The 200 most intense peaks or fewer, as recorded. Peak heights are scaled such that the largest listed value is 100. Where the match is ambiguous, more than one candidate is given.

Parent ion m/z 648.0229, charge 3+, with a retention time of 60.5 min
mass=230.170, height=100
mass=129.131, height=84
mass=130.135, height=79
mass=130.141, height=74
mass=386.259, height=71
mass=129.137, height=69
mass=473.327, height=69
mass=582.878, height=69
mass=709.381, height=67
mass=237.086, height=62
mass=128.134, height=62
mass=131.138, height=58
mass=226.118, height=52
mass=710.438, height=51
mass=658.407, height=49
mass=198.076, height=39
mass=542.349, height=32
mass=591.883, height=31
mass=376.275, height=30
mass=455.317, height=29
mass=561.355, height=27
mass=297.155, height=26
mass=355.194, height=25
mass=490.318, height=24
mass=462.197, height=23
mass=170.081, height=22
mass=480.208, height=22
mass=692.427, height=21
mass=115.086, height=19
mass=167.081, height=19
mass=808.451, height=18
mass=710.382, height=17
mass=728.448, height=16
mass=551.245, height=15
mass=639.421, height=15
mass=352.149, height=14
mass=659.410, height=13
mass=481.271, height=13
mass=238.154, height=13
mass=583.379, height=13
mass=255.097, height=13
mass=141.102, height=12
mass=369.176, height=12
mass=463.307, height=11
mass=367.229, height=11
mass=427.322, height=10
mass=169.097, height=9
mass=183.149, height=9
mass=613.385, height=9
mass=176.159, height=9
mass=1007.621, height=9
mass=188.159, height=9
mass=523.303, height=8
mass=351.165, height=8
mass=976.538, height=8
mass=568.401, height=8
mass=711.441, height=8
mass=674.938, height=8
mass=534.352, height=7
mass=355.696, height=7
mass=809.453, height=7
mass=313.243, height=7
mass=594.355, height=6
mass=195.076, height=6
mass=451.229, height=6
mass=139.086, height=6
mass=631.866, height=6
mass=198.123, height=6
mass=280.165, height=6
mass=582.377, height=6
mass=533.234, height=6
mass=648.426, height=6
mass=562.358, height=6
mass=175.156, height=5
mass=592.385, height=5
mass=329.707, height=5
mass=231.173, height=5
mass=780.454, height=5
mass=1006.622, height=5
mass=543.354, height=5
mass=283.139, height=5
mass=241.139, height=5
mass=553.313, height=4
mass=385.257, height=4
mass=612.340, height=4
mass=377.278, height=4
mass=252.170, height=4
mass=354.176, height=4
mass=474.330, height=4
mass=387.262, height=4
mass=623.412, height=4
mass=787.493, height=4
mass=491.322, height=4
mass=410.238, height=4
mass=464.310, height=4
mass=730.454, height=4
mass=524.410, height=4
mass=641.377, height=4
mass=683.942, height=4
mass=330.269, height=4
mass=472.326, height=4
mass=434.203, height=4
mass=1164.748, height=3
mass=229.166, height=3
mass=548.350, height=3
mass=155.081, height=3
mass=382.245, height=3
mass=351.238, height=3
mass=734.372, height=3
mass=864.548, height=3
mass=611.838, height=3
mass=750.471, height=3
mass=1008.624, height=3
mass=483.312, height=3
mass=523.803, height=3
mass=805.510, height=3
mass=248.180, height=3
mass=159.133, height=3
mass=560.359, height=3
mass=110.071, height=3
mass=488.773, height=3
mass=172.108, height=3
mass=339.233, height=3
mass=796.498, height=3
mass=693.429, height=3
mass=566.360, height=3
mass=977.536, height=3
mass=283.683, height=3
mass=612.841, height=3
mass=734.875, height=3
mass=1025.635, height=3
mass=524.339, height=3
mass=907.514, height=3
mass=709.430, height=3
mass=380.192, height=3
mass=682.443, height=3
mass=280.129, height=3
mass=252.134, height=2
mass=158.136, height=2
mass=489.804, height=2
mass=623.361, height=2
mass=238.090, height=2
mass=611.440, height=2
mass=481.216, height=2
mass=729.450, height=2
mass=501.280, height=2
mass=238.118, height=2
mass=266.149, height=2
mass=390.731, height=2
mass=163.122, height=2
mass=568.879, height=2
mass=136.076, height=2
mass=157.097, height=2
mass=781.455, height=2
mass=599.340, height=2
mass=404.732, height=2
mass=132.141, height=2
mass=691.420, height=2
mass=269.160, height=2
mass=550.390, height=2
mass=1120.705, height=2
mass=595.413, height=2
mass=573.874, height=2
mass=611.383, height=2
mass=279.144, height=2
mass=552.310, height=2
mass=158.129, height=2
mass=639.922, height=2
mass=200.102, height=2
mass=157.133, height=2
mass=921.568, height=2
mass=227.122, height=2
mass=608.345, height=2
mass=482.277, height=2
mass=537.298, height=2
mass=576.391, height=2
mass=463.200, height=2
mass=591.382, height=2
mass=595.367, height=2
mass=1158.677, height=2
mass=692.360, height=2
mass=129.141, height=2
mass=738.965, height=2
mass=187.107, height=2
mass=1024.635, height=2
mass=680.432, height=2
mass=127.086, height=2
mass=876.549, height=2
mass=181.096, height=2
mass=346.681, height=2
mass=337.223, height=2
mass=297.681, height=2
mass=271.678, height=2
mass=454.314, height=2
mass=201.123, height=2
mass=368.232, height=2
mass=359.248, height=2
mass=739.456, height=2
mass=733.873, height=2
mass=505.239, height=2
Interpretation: (tmt)-HNLDVVS(ph)PIPANK(tmt)
Conf.: 99%
Other contenders: nothing close
Modifications: a TMT 6/10/11-plex tag on the N-terminus, phosphorylation on S7 and a TMT 6/10/11-plex tag on K13 | Elemental formula: C78[13C]8H143N20[15N]2O26P | Precursor mass error: -1.1 ppm | Observed mass: 1941.047 Da | Order taken from the database: S7-I9
Fragment matches:
- imm(H), 110.071
- reporter ion, 128.134
- reporter ion, 129.131
- reporter ion, 129.137
- reporter ion, 129.141
- reporter ion, 130.135
- reporter ion, 130.141
- reporter ion, 131.138
- reporter ion iso1, 132.141
- cleaved tag, 230.170
- cleaved tag iso1, 231.173
- b2(2+), 241.139
- internal PAN, 283.139
- b3(2+), 297.681
- y4(2+), 329.707
- a1, 339.233
- b4-17(2+), 346.681
- b4(2+), 355.194
- b4(2+) iso1, 355.696
- y1-17, 359.248
- b1, 367.229
- b1 iso1, 368.232
- y1, 376.275
- y1 iso1, 377.278
- b5(2+), 404.732
- b2, 481.271
- b2 iso1, 482.277
- b7-98(2+), 488.773
- y2, 490.318
- y2 iso1, 491.322
- b8-98(2+), 537.298
- y3, 561.355
- y3 iso1, 562.358
- a3, 566.360
- b3, 594.355
- y4-17, 641.377
- y4, 658.407
- y4 iso1, 659.410
- b4-17, 692.360
- b4, 709.381
- b4 iso1, 710.382
- a5, 780.454
- a5 iso1, 781.455
- b5, 808.451
- b5 iso1, 809.453
- b6, 907.514
- b7-98, 976.538
- b7-98 iso1, 977.536

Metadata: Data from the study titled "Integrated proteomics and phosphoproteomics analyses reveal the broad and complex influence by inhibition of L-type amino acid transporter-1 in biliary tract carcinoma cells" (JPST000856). The sample was obtained from Homo sapiens. Recorded for this sample: strain: KKU-100; material: biliary tract cancer cells; extract: IMAC phosphopeptide enrichment. Enzyme: trypsin. Which instrument? Q Exactive.